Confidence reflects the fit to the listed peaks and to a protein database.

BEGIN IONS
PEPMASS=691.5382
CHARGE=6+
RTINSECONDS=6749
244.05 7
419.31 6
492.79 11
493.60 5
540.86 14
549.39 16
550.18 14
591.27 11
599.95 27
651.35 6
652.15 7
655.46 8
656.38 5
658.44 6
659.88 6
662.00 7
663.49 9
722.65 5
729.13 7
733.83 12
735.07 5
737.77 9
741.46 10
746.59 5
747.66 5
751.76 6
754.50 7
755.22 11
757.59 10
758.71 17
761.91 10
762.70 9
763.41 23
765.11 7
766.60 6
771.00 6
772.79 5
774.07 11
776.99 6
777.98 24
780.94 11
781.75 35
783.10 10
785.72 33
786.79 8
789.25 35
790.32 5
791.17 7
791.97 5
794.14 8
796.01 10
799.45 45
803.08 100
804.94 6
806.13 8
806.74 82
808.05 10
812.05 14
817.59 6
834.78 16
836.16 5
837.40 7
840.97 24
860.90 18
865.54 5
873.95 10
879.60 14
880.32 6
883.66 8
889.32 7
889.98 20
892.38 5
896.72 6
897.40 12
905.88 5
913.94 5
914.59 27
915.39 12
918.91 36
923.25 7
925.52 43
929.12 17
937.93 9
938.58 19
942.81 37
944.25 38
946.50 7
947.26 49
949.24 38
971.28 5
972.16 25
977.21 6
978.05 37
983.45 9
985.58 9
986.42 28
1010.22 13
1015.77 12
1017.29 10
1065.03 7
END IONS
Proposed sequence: DQINRPIFLTYFPLEIKSFYMKRVVDRPELTESV, 0.90
Elemental formula: C192H299N47O53S | Theoretical neutral mass: 4143.1867 Da | Share of listed intensity explained: 4% | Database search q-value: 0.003 | Protein match: Probable asparagine--tRNA ligase, cytoplasmic (nrs1, O94567) | Precursor neutral mass: 4143.186 Da | Order taken from the database: D1-Q2, I3-I7, Y11-V34
Identified fragments: 244.05 [b2], 492.79 [b8++], 549.39 [b9++], 599.95 [b10++], 837.40 [b7]

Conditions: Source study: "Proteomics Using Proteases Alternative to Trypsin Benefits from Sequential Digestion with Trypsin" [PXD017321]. Taxon: Schizosaccharomyces pombe OY26. Sample conditions: strain: oy26; material: whole cell lysate; extract: in-gel digest with AspN. The proteins underwent Asp-N digestion. Instrument = LTQ Orbitrap Elite; fragmentation = CID. MS2 resolution: low (0.5 m/z tolerance).